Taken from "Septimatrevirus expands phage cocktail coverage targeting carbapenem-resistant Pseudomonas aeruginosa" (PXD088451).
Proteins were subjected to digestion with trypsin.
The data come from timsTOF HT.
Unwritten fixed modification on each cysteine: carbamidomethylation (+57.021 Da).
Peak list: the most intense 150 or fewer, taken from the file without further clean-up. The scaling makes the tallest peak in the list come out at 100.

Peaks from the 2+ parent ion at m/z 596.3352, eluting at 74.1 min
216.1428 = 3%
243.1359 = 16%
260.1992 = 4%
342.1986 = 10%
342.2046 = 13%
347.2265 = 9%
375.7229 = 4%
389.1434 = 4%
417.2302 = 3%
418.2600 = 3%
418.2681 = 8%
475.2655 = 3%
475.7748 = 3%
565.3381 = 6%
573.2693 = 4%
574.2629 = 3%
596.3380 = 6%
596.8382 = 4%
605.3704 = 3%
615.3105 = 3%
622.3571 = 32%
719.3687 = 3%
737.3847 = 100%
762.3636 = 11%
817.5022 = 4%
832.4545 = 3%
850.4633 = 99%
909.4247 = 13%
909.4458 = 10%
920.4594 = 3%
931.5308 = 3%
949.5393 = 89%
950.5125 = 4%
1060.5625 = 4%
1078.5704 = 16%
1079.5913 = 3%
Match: LEVIDGFASLK
How sure: very high
Modifications: none; Chemical formula: C55H90N12O17; Calculated mass: 1190.6547 Da; Explained intensity: 83%; Measured neutral mass: 1190.656 Da
Ion assignments: y2 260.1992; y3 347.2265; y4 418.2681; y5 565.3381; y6 622.3571; y7 737.3847; y8 850.4633; y9 949.5393; y9^2 475.2655; y10 1078.5704; b2 243.1359; b3 342.2046; y7-H2O 719.3687; y8-H2O 832.4545; y8-NH3^2 417.2302; y9-H2O 931.5308; y10-H2O 1060.5625; p^2 596.3380; p^2 13C 596.8382